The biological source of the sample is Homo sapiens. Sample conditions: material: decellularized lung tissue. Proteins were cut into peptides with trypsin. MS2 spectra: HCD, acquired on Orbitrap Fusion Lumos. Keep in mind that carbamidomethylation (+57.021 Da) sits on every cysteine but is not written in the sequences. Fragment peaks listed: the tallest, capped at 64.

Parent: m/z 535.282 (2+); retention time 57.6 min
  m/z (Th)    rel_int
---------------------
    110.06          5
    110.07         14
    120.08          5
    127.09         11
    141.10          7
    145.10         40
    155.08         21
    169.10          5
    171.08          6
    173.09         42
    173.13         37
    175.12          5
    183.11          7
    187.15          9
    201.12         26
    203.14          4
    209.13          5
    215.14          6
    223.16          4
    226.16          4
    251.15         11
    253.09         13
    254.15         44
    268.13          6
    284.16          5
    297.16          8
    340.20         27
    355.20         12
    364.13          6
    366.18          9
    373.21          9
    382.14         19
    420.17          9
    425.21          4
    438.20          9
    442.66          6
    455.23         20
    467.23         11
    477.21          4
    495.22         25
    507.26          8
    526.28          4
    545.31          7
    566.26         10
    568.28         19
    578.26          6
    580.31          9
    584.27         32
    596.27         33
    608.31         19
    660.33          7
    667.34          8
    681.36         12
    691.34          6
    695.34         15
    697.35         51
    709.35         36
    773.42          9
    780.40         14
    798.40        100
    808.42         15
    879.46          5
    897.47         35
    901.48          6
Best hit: ATVTLEDHLA - 99%
Modifications: none
Matched intensity: 65%
Bond coverage: 7 of 9
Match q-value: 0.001
Taxon: Homo sapiens
Fragment assignments:
110.07: H immonium
145.10: a2
155.08: b2-H2O
173.09: b2
173.13: int(TV-CO)
183.11: int(TV-H2O)
187.15: int(TL-CO)
201.12: int(TV)
203.14: y2
215.14: int(TL)
223.16: int(HL-CO)
251.15: int(HL)
253.09: int(DH)
254.15: b3-H2O
340.20: y3
355.20: b4-H2O
364.13: int(EDH-H2O)
366.18: int(DHL)
373.21: b4
382.14: int(EDH)
425.21: b8-H2O++
455.23: y4
495.22: int(LEDH)
526.28: p-H2O++
566.26: y5-H2O
584.27: y5
697.35: y6
798.40: y7
879.46: y8-H2O
897.47: y8